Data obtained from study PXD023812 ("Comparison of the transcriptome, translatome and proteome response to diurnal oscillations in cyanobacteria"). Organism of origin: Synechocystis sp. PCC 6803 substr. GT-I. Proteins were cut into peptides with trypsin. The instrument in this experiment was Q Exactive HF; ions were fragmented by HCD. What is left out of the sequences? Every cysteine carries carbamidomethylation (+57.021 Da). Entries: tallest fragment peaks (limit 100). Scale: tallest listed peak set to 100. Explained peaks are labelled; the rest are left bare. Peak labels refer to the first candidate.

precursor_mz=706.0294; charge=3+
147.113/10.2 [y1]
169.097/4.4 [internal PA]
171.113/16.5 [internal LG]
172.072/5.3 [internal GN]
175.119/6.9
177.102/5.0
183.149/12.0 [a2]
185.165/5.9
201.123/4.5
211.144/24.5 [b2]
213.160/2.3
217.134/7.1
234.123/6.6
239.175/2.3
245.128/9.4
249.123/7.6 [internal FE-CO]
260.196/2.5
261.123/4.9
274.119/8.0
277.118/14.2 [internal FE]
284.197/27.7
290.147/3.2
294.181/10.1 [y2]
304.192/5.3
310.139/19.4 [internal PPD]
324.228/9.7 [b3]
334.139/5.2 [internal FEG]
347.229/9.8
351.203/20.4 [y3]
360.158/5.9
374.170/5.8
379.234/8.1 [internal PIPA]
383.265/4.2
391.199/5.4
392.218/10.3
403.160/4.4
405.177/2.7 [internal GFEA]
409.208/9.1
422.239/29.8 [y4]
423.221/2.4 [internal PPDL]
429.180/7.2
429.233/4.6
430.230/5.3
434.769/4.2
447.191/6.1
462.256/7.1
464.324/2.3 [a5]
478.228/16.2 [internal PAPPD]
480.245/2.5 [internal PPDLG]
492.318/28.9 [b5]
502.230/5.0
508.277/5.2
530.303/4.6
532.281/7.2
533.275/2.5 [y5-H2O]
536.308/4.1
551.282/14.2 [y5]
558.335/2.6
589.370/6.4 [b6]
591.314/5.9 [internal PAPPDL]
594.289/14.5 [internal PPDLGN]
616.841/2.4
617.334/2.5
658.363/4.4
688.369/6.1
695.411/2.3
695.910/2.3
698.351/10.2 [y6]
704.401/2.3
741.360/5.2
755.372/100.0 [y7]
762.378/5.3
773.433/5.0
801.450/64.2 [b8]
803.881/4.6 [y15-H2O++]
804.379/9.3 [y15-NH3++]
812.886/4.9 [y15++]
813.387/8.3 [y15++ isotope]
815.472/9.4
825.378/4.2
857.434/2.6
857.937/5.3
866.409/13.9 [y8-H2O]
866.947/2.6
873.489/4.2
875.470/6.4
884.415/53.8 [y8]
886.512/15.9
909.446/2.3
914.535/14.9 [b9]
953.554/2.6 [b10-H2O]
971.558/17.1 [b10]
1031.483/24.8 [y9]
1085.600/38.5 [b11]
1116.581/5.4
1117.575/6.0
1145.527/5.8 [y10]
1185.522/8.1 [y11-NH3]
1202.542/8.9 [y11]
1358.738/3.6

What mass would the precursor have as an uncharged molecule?
Take the m/z, subtract 1.00728, multiply what remains by 3, and you get 2115.066 Da.

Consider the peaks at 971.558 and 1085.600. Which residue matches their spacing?
A gap of 114.042 fits asparagine (N), residue mass 114.043.

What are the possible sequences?
#1 IPIPAPPDLGNFEGFEAGFK (99%)

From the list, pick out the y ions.
y1, y2, y3, y4, y5, y6, y7, y8, y9, y10, y11 and y15.

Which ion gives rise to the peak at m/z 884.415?
m/z 884.415 = y8; the last 8 residues (EGFEAGFK), charge 1+.